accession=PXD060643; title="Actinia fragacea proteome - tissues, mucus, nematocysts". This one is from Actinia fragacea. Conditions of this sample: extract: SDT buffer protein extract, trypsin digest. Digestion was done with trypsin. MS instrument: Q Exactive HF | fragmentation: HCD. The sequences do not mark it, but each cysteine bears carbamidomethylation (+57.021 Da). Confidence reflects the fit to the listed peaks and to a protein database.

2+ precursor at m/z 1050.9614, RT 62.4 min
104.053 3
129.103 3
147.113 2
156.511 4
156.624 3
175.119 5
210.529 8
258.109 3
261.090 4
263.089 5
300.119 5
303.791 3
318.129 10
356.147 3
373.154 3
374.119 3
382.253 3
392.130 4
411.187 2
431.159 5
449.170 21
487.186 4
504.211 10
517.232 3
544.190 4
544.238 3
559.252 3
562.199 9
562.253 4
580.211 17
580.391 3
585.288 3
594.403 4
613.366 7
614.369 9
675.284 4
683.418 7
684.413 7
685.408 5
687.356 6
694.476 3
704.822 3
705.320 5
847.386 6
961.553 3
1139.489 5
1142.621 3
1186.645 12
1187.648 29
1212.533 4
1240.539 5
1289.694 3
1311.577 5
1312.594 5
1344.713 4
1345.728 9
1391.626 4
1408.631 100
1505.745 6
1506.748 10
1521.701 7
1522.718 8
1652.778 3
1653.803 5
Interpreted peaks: 175.12 (y1 +R), 687.36 (y6), 847.39 (y7 +C), 1139.49 (y9 +YE), 1240.54 (y10 +T), 1311.58 (y11 +A), 1408.63 (y12 +P), 704.82 (y12²⁺), 1521.70 (y13 +I), 318.13 (b3 +STE), 449.17 (b4 +M), 580.21 (b5 +M), 300.12 (b3-H2O), 431.16 (b4-H2O), 562.20 (b5-H2O), 675.28 (b6-H2O), 261.09 (internal EM), 263.09 (internal MM), 374.12 (internal EMM-H2O), 392.13 (internal EMM), 562.25 (internal PATYE), 104.05 (imm M), 705.32 (y12²⁺ iso1), 1522.72 (y13 iso1)
What it could be:
  STEMMIPATYECPAGWTR (99%)
Modifications: only the fixed ones
Theoretical neutral mass: 2099.9115 Da
Precursor mass error: -1.5 ppm
Cleavages seen: 10 of 17
Source protein: Short-chain collagen C4-like (LOC116290707, A0A6P8HM03)
Residues the ladder does not order: S1-E3, Y10-E11, P13-T17